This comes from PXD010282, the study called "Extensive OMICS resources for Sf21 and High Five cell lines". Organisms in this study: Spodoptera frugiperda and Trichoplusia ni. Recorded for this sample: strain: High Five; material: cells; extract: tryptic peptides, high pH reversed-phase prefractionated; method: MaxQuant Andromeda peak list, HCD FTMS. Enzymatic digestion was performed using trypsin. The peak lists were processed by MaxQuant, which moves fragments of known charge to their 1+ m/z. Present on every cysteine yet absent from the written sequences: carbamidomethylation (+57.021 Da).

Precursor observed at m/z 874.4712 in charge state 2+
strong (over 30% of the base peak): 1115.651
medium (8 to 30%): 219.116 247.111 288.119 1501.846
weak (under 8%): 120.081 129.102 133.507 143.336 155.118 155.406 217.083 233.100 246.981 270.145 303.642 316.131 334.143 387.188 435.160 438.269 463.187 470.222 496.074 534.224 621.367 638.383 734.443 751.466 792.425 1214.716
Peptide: M[Oxidation]VSEAVPLINSLLMSK
Posterior probability: 90%
Mods: oxidation on M1; Chemical formula: C76H134N18O24S2; Calculated mass: 1746.9260 Da; Mass error: +1.1 ppm; Cleavages seen: 6 of 15; Protein: Condensin complex subunit 1 (LOC113499036, A0A7E5W3F9); Order taken from the database: M1-V2, P7-I9, N10-K16
Peak annotations:
ion	m/z
y(10)	1115.651
a(2)	219.116
b(2)	247.111
SEA internal	288.119
y(14)	1501.846
y(11)	1214.716
b(5)	534.224
b(3)	334.143
VSEA internal	387.188
y(7)	792.425
PLIN internal	438.269
b(3)-H2O	316.131
b(4)	463.187
b(5)-CH4SO	470.222
b(3)-CH4SO	270.145
y(1)-H2O	129.102
SE internal	217.083